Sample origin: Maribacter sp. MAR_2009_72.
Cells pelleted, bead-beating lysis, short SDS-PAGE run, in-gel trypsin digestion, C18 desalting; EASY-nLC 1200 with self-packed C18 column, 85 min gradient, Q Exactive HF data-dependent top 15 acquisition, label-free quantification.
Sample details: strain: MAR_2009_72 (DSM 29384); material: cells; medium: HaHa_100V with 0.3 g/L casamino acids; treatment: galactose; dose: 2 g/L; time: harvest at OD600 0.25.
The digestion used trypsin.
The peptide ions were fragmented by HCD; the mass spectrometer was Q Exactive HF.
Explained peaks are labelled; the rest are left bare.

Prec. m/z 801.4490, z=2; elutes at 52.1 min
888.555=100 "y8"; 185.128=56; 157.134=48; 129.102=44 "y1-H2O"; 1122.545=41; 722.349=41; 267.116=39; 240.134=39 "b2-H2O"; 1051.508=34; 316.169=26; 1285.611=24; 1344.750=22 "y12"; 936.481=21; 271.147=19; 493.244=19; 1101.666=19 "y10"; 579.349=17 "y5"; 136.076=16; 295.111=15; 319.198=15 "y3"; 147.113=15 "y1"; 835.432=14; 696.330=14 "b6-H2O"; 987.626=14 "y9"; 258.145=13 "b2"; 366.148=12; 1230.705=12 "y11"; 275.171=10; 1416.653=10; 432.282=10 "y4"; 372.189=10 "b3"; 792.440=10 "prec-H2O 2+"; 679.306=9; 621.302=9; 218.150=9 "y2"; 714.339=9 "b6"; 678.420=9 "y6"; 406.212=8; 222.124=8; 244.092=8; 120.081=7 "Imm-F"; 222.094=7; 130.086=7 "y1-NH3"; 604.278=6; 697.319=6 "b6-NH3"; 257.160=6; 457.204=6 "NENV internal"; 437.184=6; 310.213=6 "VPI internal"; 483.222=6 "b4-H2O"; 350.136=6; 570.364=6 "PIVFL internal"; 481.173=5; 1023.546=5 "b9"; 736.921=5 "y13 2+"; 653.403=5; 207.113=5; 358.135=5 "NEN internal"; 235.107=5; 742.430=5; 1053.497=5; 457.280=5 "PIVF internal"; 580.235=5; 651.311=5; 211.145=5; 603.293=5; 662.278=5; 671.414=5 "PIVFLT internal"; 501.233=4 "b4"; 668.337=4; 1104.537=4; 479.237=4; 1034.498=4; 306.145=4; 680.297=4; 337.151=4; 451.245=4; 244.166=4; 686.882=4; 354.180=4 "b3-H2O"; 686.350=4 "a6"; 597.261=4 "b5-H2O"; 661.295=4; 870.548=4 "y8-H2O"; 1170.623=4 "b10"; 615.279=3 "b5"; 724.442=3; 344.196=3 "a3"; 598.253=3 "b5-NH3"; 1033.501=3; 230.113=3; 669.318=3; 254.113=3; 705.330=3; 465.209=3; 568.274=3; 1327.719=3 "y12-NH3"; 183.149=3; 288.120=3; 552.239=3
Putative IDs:
#1 EKNENVPIVFLTAK, probability 0.99
Precursor mass error: +0.6 ppm; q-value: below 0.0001; Observed mass: 1600.883 Da
Likely co-fragmented peptide: AIMYADTITQSMQK [z=2] - 185.128 is b2, 275.171 is y2, 316.169 is b3, 406.212 is y3, 493.244 is y4, 621.302 is y5, 722.349 is y6, 835.432 is y7, 936.481 is y8, 1051.508 is y9, 1122.545 is y10, 1285.611 is y11, 1416.653 is y12